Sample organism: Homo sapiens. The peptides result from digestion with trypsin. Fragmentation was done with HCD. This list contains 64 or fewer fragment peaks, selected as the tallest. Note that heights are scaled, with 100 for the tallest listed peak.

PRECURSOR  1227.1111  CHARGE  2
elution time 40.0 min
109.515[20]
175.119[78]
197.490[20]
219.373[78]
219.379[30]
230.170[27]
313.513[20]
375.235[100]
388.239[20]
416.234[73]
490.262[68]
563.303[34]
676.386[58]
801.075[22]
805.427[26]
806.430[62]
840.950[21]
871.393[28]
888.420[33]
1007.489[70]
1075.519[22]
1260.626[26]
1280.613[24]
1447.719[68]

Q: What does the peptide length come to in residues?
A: Length: 20 residues.

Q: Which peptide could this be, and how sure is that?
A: (+229.16)-GEFLESDSVSVSVPWDDSLR (confidence 99%)

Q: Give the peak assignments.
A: 175.119: y1 | 230.170: whole tag | 375.235: y3 | 388.239: a2 | 416.234: b2 | 490.262: y4 | 563.303: b3 | 676.386: b4 | 805.427: b5 | 871.393: y7-NH3 | 888.420: y7 | 1007.489: b7 | 1260.626: y11 | 1280.613: b10

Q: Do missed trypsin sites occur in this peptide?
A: Zero missed sites.

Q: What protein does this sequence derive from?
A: Nestin (NES, P48681), residues 1455 to 1474.

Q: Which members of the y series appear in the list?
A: y1, y3, y4, y7 and y11.